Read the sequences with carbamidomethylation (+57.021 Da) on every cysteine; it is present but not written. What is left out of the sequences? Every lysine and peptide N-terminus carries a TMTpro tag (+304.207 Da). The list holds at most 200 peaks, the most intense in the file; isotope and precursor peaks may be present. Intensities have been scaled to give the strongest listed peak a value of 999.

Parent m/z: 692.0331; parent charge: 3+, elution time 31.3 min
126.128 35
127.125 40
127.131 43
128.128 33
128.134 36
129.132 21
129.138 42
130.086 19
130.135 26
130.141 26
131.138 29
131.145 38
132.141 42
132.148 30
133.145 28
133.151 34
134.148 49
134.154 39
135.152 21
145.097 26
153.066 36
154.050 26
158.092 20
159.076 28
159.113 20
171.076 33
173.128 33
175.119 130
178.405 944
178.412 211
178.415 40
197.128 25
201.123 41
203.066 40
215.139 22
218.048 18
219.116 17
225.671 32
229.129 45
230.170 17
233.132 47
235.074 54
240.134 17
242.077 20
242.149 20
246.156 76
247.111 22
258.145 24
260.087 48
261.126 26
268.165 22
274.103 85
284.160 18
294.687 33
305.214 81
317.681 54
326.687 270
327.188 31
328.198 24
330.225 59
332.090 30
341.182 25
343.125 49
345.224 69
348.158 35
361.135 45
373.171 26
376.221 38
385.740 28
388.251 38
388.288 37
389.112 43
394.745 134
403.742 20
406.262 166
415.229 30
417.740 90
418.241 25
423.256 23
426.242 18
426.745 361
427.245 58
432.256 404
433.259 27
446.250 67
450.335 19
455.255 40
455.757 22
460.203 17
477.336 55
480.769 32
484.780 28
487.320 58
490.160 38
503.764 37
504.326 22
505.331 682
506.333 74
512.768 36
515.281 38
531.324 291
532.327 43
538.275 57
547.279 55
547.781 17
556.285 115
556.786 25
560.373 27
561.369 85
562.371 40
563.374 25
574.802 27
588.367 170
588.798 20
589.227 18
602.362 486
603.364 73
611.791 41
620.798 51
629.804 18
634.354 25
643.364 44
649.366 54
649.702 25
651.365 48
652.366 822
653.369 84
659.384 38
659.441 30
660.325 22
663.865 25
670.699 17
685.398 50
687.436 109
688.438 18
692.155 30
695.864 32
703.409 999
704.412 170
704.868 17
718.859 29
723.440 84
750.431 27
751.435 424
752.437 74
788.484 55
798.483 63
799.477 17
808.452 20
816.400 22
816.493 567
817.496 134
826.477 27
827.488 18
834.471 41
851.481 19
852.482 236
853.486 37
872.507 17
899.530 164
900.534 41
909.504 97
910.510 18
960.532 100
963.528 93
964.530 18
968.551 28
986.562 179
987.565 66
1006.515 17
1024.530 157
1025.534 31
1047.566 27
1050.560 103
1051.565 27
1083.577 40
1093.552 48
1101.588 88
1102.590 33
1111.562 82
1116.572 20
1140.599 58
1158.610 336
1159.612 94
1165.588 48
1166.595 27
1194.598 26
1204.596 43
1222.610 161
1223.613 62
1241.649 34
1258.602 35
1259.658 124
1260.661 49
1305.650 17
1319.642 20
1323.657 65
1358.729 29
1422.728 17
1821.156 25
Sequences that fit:
1. TVM[+15.9949]VTGDSM[+15.9949]LTAVSVAR (confident, 99%)
PTMs: oxidation on M3 and oxidation on M9
Formula: C80[13C]7H153N21[15N]2O30S2
Calculated mass: 2073.0771 Da
Bond coverage: 16 of 16
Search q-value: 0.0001
Source protein: Polyamine-transporting ATPase 13A3 (ATP13A3, Q9H7F0)
Species: Homo sapiens
Observed mass: 2073.077 Da
Residues the ladder does not order: none
Ion assignments: 703.409 (y7) | 652.366 (b3) | 505.331 (b2) | 816.493 (y8) | 602.362 (y6) | 751.435 (b4) | 432.256 (y4) | 1158.610 (y12-CH4SO) | 531.324 (y5) | 852.482 (b5) | 986.562 (y10-CH4SO) | 588.367 (b3-CH4SO) | 704.412 (y7 M+1) | 406.262 (b1) | 899.530 (y9-CH4SO) | 1222.610 (y12) | 1024.530 (b7) | 817.496 (y8 M+1) | 175.119 (y1) | 1259.658 (y13-CH4SO) | 687.436 (b4-CH4SO) | 1050.560 (y10) | 960.532 (b7-CH4SO) | 909.504 (b6) | 1159.612 (y12-CH4SO M+1) | 963.528 (y9) | 1101.588 (y11-CH4SO) | 274.103 (int(TGD)) | 653.369 (b3 M+1) | 723.440 (a4) | 1111.562 (b8) | 305.214 (tag ion) | 246.156 (y2) | 506.333 (b2 M+1) | 752.437 (b4 M+1) | 603.364 (y6 M+1) | 345.224 (y3) | 987.565 (y10-CH4SO M+1) | 1323.657 (y13) | 798.483 (y8-H2O) | 1223.613 (y12 M+1) | 487.320 (b2-H2O) | 477.336 (a2) | 788.484 (b5-CH4SO) | 235.074 (int(SM[+15.9949])) | 685.398 (y7-H2O) | 1260.661 (y13-CH4SO M+1) | 134.148 (reporter ion) | 1093.552 (b8-H2O) | 1165.588 (y11) | 260.087 (int(GDS)) | 233.132 (int(M[+15.9949]L-CO)) | 229.129 (y2-NH3) | 361.135 (int(TGDS)) | 127.131 (reporter ion) | 532.327 (y5 M+1) | 1204.596 (y12-H2O) | 132.141 (reporter ion) | 129.138 (reporter ion) | 834.471 (b5-H2O) | 201.123 (int(VT)) | 900.534 (y9-CH4SO M+1) | 203.066 (int(DS)) | 127.125 (reporter ion) | 134.154 (reporter ion) | 131.145 (reporter ion) | 853.486 (b5 M+1) | 128.134 (reporter ion) | 1258.602 (b9) | 348.158 (int(M[+15.9949]VT)) | 126.128 (reporter ion) | 133.151 (reporter ion) | 1102.590 (y11-CH4SO M+1) | 173.128 (int(VT-CO)) | 128.128 (reporter ion) | 1025.534 (b7 M+1) | 415.229 (y4-NH3) | 132.148 (reporter ion) | 1358.729 (y14-CH4SO) | 131.138 (reporter ion) | 159.076 (int(TG)) | 133.145 (reporter ion) | 433.259 (y4 M+1) | 1047.566 (b8-CH4SO) | 1166.595 (y11 M+1) | 1051.565 (y10 M+1) | 1194.598 (b9-CH4SO) | 130.135 (reporter ion) | 373.171 (int(VTGD)) | 130.141 (reporter ion) | 261.126 (int(M[+15.9949]L)) | 197.128 (int(LT-H2O)) | 634.354 (b3-H2O) | 328.198 (y3-NH3) | 258.145 (int(VTG)) | 247.111 (int(VM[+15.9949])) | 215.139 (int(LT)) | 129.132 (reporter ion) | 135.152 (reporter ion) | 242.077 (int(GDS-H2O)) | 158.092 (y1-NH3) | 910.510 (b6 M+1) | 688.438 (b4-CH4SO M+1) | 964.530 (y9 M+1) | 219.116 (int(VM[+15.9949]-CO)) | 1422.728 (y14) | 1006.515 (b7-H2O) | 240.134 (int(VTG-H2O)) | 1305.650 (y13-H2O) | 670.699 (precursor-CH4SO+++)

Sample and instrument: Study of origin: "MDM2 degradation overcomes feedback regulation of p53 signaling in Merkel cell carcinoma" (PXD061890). The sample was prepared from Homo sapiens. Protein cleavage by trypsin. Setup: Orbitrap Fusion Lumos, HCD.